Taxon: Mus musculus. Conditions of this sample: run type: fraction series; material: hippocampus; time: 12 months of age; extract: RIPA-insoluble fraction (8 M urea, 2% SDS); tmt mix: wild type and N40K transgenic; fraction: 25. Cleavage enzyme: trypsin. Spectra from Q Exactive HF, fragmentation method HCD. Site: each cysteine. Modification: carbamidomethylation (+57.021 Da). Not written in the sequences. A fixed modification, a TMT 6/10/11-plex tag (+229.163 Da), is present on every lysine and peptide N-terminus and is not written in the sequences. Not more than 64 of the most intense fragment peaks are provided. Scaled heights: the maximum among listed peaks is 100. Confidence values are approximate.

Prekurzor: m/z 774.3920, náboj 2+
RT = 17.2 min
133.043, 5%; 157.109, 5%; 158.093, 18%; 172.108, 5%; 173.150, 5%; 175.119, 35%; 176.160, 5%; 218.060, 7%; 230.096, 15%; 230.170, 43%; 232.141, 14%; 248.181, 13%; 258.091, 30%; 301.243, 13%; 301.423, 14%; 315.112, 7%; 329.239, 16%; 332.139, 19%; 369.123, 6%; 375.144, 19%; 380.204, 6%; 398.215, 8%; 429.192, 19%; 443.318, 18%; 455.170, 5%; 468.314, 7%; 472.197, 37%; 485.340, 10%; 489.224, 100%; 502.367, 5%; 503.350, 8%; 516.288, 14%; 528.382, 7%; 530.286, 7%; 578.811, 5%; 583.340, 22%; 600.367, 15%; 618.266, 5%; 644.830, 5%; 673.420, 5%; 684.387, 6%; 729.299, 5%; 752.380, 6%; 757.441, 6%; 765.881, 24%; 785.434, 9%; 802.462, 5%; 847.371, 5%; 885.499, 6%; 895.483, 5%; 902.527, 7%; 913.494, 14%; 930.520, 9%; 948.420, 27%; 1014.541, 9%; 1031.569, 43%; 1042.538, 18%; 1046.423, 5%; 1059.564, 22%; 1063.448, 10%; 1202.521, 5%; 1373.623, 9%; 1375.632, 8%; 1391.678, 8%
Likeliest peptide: VRDTTQEPCGR
ID confidence: firm
Lower-ranked matches: none close
Molecular formula: C59[13C]4H107N20[15N]O22S; Precursor error: -2.0 ppm; Bond coverage: 10 of 10; From protein: Ankyrin-2 (Ank2, Q8C8R3); Protein positions: 1384-1394; Neutral mass: 1546.769 Da; Order taken from the database: none
Labelled peaks:
133.043, 5% <immonium C(cam)>; 157.109, 5% <y1-H2O+>; 158.093, 18% <y1-NH3+>; 172.108, 5% <?>; 173.150, 5% <?>; 175.119, 35% <y1+>; 176.160, 5% <?>; 218.060, 7% <int. CG>; 230.096, 15% <int. PC-CO>; 230.170, 43% <intact tag>; 232.141, 14% <y2+>; 248.181, 13% <?>; 258.091, 30% <int. PC>; 301.243, 13% <a1+>; 301.423, 14% <?>; 315.112, 7% <int. PCG>; 329.239, 16% <b1+>; 332.139, 19% <?>; 369.123, 6% <?>; 375.144, 19% <y3-NH3+>; 380.204, 6% <?>; 398.215, 8% <?>; 429.192, 19% <?>; 443.318, 18% <?>; 455.170, 5% <?>; 468.314, 7% <b2-NH3+>; 472.197, 37% <y4-NH3+>; 485.340, 10% <b2+>; 489.224, 100% <y4+>; 502.367, 5% <?>; 503.350, 8% <?>; 516.288, 14% <?>; 528.382, 7% <?>; 530.286, 7% <b7++>; 578.811, 5% <b8++>; 583.340, 22% <b3-NH3+>; 600.367, 15% <b3+>; 618.266, 5% <y5+>; 644.830, 5% <?>; 673.420, 5% <?>; 684.387, 6% <b4-NH3+>; 729.299, 5% <y6-NH3+>; 752.380, 6% <?>; 757.441, 6% <?>; 765.881, 24% <precursor-NH3++>; 785.434, 9% <b5-NH3+>; 802.462, 5% <b5+>; 847.371, 5% <y7+>; 885.499, 6% <?>; 895.483, 5% <?>; 902.527, 7% <a6+>; 913.494, 14% <b6-NH3+>; 930.520, 9% <b6+>; 948.420, 27% <y8+>; 1014.541, 9% <?>; 1031.569, 43% <a7+>; 1042.538, 18% <b7-NH3+>; 1046.423, 5% <y9-NH3+>; 1059.564, 22% <b7+>; 1063.448, 10% <y9+>; 1202.521, 5% <y10-NH3+>; 1373.623, 9% <?>; 1375.632, 8% <?>; 1391.678, 8% <?>